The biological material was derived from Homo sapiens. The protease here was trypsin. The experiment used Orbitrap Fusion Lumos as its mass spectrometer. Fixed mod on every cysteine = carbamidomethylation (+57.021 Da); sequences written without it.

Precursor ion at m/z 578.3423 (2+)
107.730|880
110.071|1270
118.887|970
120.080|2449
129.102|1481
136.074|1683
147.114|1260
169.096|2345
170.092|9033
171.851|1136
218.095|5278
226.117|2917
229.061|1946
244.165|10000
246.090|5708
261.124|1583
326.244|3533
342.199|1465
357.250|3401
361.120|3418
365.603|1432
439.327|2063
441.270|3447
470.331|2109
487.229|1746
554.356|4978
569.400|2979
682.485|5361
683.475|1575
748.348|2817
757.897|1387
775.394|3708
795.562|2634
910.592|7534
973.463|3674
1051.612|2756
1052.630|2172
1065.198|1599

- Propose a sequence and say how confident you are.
  NMDIIVLLPK
Probability correct: 99%

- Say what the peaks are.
  244.17	y2
910.59	y8
246.09	b2
682.49	y6
218.10	a2
326.24	int(IIV)
441.27	int(DIIV)
361.12	b3
357.25	y3
569.40	y5
795.56	y7
470.33	y4
439.33	int(IIVL)
229.06	b2-NH3
129.10	y1-H2O
342.20	int(DII)
147.11	y1

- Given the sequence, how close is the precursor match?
  The expected m/z is 578.3439, making the error -2.8 ppm.